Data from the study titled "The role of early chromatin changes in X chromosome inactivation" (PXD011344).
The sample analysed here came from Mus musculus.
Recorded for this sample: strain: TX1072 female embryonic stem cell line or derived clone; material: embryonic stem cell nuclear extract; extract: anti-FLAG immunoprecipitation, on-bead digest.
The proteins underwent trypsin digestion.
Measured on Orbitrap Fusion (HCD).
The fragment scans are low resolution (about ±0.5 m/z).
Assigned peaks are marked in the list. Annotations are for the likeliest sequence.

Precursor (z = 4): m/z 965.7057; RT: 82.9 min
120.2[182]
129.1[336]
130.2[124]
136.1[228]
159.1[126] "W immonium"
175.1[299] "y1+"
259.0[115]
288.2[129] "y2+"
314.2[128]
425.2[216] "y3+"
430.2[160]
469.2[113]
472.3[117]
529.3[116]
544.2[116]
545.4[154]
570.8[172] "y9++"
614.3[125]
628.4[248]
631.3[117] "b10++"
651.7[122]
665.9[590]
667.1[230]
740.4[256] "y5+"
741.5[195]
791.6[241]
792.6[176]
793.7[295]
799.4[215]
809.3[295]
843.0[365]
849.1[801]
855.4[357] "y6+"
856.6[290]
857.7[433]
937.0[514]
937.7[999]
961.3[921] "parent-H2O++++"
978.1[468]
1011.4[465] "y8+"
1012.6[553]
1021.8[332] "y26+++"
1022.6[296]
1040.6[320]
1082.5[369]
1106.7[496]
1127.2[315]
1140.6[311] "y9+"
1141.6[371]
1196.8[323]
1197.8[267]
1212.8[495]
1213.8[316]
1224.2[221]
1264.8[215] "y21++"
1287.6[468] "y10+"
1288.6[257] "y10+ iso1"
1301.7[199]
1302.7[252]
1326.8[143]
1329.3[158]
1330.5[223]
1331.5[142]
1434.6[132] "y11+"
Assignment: FCCEWEHRIGAPGVEEIKNNLFFEGVDWEHIR (prob. 0.90)
Mods: none; Molecular formula: C175H251N47O49S2; Mass error: -2.5 ppm; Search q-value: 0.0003; Protein: Serine/threonine-protein kinase 38 (Stk38, Q91VJ4); Residues: 360-391; Neutral mass: 3858.794 Da; Residues whose order the peaks leave open: F1-E6, H7-G10, P12-L21, G25-V26, W28-E29